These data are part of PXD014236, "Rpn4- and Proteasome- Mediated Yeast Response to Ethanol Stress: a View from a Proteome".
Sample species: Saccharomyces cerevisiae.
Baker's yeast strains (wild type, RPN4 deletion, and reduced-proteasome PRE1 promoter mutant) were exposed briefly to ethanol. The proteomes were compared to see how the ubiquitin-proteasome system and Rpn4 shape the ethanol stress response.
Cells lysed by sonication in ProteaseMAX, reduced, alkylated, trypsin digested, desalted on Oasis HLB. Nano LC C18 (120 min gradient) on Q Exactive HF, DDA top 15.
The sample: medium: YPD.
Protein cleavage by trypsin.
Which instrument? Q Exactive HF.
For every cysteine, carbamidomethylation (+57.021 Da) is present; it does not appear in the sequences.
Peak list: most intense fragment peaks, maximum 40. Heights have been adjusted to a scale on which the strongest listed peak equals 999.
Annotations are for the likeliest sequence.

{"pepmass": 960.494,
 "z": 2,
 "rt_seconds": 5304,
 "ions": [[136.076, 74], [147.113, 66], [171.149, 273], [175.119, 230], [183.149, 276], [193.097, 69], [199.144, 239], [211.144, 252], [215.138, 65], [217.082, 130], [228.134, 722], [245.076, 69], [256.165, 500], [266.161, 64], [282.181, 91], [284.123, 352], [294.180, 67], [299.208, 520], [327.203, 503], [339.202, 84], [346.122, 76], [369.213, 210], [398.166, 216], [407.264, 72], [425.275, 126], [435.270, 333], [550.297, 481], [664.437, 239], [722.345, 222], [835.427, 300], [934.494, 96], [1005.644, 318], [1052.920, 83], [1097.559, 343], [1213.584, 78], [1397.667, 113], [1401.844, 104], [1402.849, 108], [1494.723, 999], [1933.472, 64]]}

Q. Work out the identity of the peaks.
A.
| m/z | ion |
|---|---|
| 136.076 | imm Y |
| 171.149 | a2 |
| 175.119 | y1 |
| 199.144 | b2 |
| 228.134 | internal VGA |
| 256.165 | b3 |
| 299.208 | a4 |
| 327.203 | b4 |
| 398.166 | internal PGQD |
| 435.270 | y3 |
| 550.297 | y4 |
| 722.345 | y6 |
| 835.427 | y7 |
| 934.494 | y8 |
| 1097.559 | y9 |
| 1397.667 | y12 |
| 1494.723 | y13 |

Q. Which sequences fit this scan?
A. VVGAVPGQDYVLGDDFIR
Confidence in the match: 99%

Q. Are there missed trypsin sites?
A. There are none.

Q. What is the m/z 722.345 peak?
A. m/z 722.345, ion y6, the last 6 residues (GDDFIR), charge 1+.

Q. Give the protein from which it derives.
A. Pleiotropic ABC efflux transporter of multiple drugs (PDR5, P33302), residues 744 to 761.